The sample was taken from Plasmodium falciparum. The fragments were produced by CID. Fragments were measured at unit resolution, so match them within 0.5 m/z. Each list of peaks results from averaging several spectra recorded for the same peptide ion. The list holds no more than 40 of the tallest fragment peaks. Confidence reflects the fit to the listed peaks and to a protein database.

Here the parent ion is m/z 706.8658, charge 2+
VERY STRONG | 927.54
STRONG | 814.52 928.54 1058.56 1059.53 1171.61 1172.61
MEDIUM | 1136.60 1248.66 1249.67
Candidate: QILMNYNEFLK
Conf.: 90%
Monoisotopic mass: 1411.7170 Da
Cleavages seen: 3 of 10
From protein: Aminopeptidase N (M1AAP, O96935)
Stretches of unproven order: Q1-I2, N5-K11
Ions assigned: 927.54 (y7), 928.54 (y7 13C), 1058.56 (y8), 1059.53 (y8 13C), 1136.60 (b9-NH3), 1171.61 (y9), 1172.61 (y9 13C), 1248.66 (b10-H2O), 1249.67 (b10-NH3)